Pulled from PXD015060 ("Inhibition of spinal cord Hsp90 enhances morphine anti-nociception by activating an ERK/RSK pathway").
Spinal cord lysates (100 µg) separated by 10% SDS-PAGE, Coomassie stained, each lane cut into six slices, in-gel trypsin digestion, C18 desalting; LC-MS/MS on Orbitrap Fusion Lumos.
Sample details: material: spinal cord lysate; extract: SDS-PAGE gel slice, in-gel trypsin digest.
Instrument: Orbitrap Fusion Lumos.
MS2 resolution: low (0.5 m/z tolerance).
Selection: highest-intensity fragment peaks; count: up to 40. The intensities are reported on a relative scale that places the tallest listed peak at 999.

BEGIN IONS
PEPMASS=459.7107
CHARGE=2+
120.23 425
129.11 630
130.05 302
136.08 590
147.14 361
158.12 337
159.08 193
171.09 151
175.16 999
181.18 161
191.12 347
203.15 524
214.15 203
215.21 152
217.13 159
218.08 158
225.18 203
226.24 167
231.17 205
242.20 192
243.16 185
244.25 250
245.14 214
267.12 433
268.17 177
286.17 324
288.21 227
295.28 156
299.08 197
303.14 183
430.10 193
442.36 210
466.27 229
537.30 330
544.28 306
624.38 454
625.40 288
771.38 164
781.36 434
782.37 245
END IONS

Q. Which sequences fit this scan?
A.
1. M[+15.9949]FSAYQR (very strong)

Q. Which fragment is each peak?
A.
120.23,F immonium
136.08,Y immonium
175.16,y1
267.12,a2
295.28,b2
303.14,y2
466.27,y3
537.30,y4
624.38,y5
771.38,y6

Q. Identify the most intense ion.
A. m/z 175.16 is due to y1, that is, the last residue (R), charge 1+.

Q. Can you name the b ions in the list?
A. b2.